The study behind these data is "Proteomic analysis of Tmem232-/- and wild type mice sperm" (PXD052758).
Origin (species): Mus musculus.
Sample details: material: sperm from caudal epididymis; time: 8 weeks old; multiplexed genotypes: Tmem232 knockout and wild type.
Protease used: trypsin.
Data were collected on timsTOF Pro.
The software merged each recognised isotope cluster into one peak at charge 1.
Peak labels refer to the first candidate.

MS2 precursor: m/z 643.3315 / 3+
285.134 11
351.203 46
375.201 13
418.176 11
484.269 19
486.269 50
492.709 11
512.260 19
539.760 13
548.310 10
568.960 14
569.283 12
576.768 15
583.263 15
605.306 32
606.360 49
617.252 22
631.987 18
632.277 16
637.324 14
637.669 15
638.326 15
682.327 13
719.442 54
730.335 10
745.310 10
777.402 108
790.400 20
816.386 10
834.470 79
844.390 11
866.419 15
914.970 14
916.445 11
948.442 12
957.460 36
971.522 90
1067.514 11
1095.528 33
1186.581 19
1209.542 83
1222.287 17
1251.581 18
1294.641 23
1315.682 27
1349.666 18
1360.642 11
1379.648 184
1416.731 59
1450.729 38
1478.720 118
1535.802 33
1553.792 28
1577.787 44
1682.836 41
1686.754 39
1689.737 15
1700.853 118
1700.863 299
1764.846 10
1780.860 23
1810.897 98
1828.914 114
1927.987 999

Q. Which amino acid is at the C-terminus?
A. K = lysine.

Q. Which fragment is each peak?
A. 351.203 y3 | 606.360 y6 | 719.442 y7 | 834.470 y8 | 971.522 y9 | 486.269 y9^2+ | 1315.682 y12 | 1416.731 y13 | 1553.792 y14 | 777.402 y14^2+ | 1700.853 y15 | 1828.914 y16 | 914.970 y16^2+ | 375.201 b3 | 512.260 b4 | 957.460 b8 | 1209.542 b10 | 1379.648 b12 | 1478.720 b13 | 1577.787 b14 | 1682.836 y15-H2O | 1810.897 y16-H2O | 1764.846 b16-NH3 | 484.269 a4 | 1450.729 a13 | 637.324 precursor-H2O^3+ | 1927.987 precursor | 285.134 int FH

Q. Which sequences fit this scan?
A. VQFHTC[+57.0215]AIHDLGVVFGK
P(correct): 99%
Competing matches: none

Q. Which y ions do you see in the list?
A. y3, y6, y7, y8, y9, y12, y13, y14, y15 and y16.

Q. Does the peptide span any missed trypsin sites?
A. There are none.